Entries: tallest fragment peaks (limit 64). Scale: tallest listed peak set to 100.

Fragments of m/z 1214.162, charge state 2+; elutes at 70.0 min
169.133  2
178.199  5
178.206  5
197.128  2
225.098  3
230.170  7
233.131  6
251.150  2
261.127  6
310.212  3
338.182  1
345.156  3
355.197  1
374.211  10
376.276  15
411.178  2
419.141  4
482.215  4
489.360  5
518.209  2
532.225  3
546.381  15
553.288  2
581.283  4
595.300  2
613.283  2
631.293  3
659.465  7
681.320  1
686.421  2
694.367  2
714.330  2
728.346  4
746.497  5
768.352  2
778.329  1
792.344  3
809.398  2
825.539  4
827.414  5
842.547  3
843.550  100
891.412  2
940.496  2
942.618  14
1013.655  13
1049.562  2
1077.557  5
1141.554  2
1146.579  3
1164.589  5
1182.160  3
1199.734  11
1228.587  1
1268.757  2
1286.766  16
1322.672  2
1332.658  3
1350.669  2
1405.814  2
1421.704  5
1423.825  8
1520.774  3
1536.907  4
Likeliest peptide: M[Oxidation]LISSEDVLHSWAVPSLGLK[TMT6plex] (confidence 99%)
Mods: oxidation on M1 and a TMT 6/10/11-plex tag on K20 | Intensity explained: 85% | Backbone bonds with an ion: 15 of 19 | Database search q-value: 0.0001 | Neutral mass: 2426.309 Da | Residues whose order the peaks leave open: M1-L2, S4-D7
Fragment annotation:
  197.13 b2-CH4SO
  225.10 int HS
  230.17 tag ion
  233.13 a2
  251.15 int LH
  261.13 b2
  310.21 b3-CH4SO
  338.18 int LHS
  345.16 int SWA
  355.20 int AVPS
  374.21 b3
  376.28 y1
  411.18 int HSW
  419.14 int SSED
  482.22 int HSWA
  489.36 y2
  546.38 y3
  659.47 y4
  728.35 b7-CH4SO
  746.50 y5
  792.34 b7
  825.54 y6-H2O
  827.41 b8-CH4SO
  843.55 y6
  891.41 b8
  940.50 b9-CH4SO
  942.62 y7
  1013.66 y8
  1077.56 b10-CH4SO
  1141.55 b10
  1164.59 b11-CH4SO
  1182.16 prec-CH4SO²⁺
  1199.73 y9
  1228.59 b11
  1268.76 y10-H2O
  1286.77 y10
  1350.67 b12-CH4SO
  1405.81 y11-H2O
  1421.70 b13-CH4SO
  1423.83 y11
  1520.77 b14-CH4SO
  1536.91 y12

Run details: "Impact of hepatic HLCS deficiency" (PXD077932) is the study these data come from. Sample from Mus musculus. The sample: run type: fraction series; material: liver; genotype: Hlcs floxed; time: 24 h fasted; tmt mix: eGFP-injected control and iCre-injected Hlcs liver knockout; fraction: 9. Proteolytic enzyme: trypsin. Which instrument and fragmentation? Orbitrap Fusion Lumos and HCD.